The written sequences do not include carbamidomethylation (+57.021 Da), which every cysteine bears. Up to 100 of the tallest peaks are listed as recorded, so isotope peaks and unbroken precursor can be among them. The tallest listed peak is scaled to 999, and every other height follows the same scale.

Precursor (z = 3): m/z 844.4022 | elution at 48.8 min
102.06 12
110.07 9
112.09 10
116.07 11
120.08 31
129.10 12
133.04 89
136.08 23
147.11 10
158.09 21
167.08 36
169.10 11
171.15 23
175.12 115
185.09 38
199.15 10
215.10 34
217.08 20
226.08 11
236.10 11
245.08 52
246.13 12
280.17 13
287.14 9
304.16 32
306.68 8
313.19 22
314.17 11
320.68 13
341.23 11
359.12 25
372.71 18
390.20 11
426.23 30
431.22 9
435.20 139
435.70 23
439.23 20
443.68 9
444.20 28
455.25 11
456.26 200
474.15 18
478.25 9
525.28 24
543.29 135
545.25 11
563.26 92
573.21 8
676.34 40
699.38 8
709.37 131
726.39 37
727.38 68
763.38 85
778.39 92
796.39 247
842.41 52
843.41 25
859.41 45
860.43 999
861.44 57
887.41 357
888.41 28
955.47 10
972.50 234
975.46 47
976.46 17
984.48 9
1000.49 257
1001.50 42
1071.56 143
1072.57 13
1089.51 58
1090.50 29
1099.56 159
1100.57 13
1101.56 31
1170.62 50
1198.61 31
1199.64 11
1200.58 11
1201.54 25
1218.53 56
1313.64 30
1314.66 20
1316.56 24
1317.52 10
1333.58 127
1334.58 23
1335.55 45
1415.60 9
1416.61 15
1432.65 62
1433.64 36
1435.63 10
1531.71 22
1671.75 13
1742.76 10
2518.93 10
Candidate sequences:
1) RLADSPSCIVVDENDPSLQMER 99%
Elemental formula: C103H171N31O39S2; Intensity explained: 84%; Backbone bonds with an ion: 19 of 21; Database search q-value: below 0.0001; Measured neutral mass: 2530.185 Da
Fragment matches: y1 (175.12) | y2 (304.16) | y3 (435.20) | y4 (563.26) | y5 (676.34) | y6 (763.38) | y7 (860.43) | y8 (975.46) | y9 (1089.51) | y9 2+ (545.25) | y10 (1218.53) | y11 (1333.58) | y12 (1432.65) | y13 (1531.71) | b3 (341.23) | b4 (456.26) | b5 (543.29) | b6 2+ (320.68) | b7 (727.38) | b8 (887.41) | b8 2+ (444.20) | b9 (1000.49) | b10 (1099.56) | b11 (1198.61) | b12 (1313.64) | b15 (1671.75) | y1-NH3 (158.09) | y2-NH3 (287.14) | y7-H2O (842.41) | y10-NH3 (1201.54) | y11-NH3 (1316.56) | y12-NH3 (1415.60) | b4-NH3 (439.23) | b5-H2O (525.28) | b7-H2O (709.37) | a7 (699.38) | a8 (859.41) | a9 (972.50) | a10 (1071.56) | a11 (1170.62) | internal-SP-H2O (167.08) | internal-VV-CO (171.15) | internal-SP (185.09) | internal-VV (199.15) | internal-VD (215.10) | internal-DE-CO (217.08) | internal-DE (245.08) | internal-VVD (314.17) | internal-DEN (359.12) | internal-PSLQ (426.23) | internal-DEND (474.15) | imm E (102.06) | imm R-NH3 (112.09) | imm C(cam) (133.04) | y7-H2O isotope (843.41) | y7 isotope (861.44) | b8 isotope (888.41) | y8 isotope (976.46) | b9 isotope (1001.50) | a10 isotope (1072.57) | b10 isotope (1100.57) | y11 isotope (1334.58) | y12-NH3 isotope (1416.61) | y12 isotope (1433.64)

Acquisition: The sample: material: cell pellet. Digestion enzyme: trypsin. MS/MS acquired on Q Exactive.